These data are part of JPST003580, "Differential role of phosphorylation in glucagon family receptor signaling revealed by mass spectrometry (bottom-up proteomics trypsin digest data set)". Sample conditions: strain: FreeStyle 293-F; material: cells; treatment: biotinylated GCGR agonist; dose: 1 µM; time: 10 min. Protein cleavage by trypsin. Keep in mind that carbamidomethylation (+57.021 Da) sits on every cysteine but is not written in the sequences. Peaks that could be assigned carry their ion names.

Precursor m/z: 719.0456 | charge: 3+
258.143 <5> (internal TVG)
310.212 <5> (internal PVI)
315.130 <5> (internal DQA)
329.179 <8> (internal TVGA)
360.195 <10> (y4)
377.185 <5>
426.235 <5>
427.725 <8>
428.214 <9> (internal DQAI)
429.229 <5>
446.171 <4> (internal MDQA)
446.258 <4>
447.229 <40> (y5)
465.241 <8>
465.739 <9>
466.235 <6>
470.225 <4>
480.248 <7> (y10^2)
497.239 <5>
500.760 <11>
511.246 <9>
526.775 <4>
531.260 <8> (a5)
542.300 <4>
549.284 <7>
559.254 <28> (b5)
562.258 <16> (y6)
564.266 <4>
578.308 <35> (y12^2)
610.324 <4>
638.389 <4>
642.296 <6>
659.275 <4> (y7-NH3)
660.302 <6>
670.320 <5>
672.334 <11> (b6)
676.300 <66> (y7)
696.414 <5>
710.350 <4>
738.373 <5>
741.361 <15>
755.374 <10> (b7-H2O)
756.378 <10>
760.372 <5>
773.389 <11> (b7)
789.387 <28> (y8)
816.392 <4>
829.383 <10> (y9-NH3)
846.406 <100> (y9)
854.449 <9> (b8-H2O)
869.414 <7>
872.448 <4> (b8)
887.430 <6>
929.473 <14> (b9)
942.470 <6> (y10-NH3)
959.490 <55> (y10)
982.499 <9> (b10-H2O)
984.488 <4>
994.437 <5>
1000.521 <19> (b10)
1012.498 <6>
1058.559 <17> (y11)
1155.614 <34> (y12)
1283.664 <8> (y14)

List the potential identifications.
IMDQAITVGAPVIGLNDSGGAR [0.99]

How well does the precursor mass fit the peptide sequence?
Calculated m/z: 719.0440; error: +2.2 ppm.